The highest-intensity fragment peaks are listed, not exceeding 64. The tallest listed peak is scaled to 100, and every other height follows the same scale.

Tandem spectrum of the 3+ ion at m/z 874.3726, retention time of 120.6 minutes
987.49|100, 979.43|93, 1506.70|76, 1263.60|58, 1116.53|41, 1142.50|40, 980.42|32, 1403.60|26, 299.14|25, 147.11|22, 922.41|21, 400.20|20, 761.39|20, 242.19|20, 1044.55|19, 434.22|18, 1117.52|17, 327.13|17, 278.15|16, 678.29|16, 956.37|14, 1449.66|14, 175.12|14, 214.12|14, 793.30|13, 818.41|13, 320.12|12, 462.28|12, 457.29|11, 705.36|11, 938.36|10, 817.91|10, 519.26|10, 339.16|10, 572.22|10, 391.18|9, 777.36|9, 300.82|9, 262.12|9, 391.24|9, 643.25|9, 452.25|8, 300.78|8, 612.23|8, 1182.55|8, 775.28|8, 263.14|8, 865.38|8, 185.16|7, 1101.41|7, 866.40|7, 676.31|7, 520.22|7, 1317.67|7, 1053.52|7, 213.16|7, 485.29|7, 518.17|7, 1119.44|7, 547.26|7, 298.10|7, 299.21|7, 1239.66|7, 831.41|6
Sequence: YYSSEYYYVGGFYGGC(cam)NEALMK
Estimated confidence: 0.99
Molecular formula: C121H161N25O37S2; Mass error: +1.3 ppm; Explained intensity: 34%; Bond coverage: 13 of 21; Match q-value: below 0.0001; Protein: Dipeptidyl peptidase 1 (Ctsc, P80067); Observed mass: 2620.096 Da
Annotation:
987.49|100 = ?, 979.43|93 = y9, 1506.70|76 = ?, 1263.60|58 = ?, 1116.53|41 = ?, 1142.50|40 = y10, 980.42|32 = ?, 1403.60|26 = y13, 299.14|25 = a2, 147.11|22 = y1, 922.41|21 = y8, 400.20|20 = ?, 761.39|20 = ?, 242.19|20 = ?, 1044.55|19 = ?, 434.22|18 = ?, 1117.52|17 = ?, 327.13|17 = b2, 278.15|16 = y2, 678.29|16 = ?, 956.37|14 = b7, 1449.66|14 = ?, 175.12|14 = ?, 214.12|14 = internal VGG, 793.30|13 = b6, 818.41|13 = ?, 320.12|12 = ?, 462.28|12 = y4, 457.29|11 = ?, 705.36|11 = y6, 938.36|10 = b7-H2O, 817.91|10 = ?, 519.26|10 = ?, 339.16|10 = ?, 572.22|10 = ?, 391.18|9 = ?, 777.36|9 = ?, 300.82|9 = ?, 262.12|9 = internal GGF, 391.24|9 = y3, 643.25|9 = ?, 452.25|8 = ?, 300.78|8 = ?, 612.23|8 = b5-H2O, 1182.55|8 = ?, 775.28|8 = ?, 263.14|8 = ?, 865.38|8 = y7, 185.16|7 = ?, 1101.41|7 = b8-H2O, 866.40|7 = ?, 676.31|7 = ?, 520.22|7 = ?, 1317.67|7 = ?, 1053.52|7 = ?, 213.16|7 = ?, 485.29|7 = ?, 518.17|7 = ?, 1119.44|7 = ?, 547.26|7 = ?, 298.10|7 = ?, 299.21|7 = ?, 1239.66|7 = ?, 831.41|6 = ?
Probable second peptide in the scan: IKGWFEPLVEDMQR/2 at m/z 874.45, with y1 175.12, b2 242.19, b3 299.21, y3 434.22, b4 485.29, y5 678.29, b6 761.39, y6 777.36, y8 987.49, y9 1116.53, y10 1263.60, y12 1506.70

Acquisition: organism=Rattus norvegicus. Conditions of this sample: strain: Sprague-Dawley; material: liver; treatment: none (standard diet alone); dose: 0 mg/kg body weight; medium: standard diet; time: 12 weeks. The proteins underwent trypsin digestion. The peptide ions were fragmented by HCD; the mass spectrometer was Q Exactive.